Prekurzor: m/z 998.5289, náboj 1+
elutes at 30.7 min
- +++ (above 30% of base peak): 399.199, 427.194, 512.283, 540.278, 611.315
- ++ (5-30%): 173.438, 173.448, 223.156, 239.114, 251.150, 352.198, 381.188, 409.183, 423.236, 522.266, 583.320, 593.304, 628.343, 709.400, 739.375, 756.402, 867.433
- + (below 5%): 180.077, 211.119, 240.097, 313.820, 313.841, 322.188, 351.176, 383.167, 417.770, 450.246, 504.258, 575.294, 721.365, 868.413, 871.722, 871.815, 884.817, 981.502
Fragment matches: int(TH-28) = 211.119, int(HL-28) = 223.156, int(TH) = 239.114, int(HL) = 251.150, int(HLA) = 322.188, int(THL) = 352.198, a4 = 399.199, b4-18 = 409.183, int(THLA) = 423.236, b4 = 427.194, int(HLAQ) = 450.246, a5 = 512.283, b5-18 = 522.266, b5 = 540.278, a6 = 583.320, b6-18 = 593.304, b6 = 611.315, y6 = 709.400, b7-18 = 721.365, b7 = 739.375, b8 = 867.433, precursor-17 = 981.502
Candidate: STTHLAQQL, near certain, 99%
Mods: none
Elemental formula: C42H71N13O15
Theoretical neutral mass: 997.5193 Da
Precursor mass error: +2.4 ppm
Intensity explained: 85%
Bond coverage: 6 of 8
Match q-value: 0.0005
Protein match: Anillin (ANLN, Q9NQW6)
Species: Homo sapiens

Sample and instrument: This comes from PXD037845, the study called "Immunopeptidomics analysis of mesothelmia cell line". The sample comes from Homo sapiens. The spectra come from peptides that were not subjected to protease digestion. MS used: Orbitrap Fusion.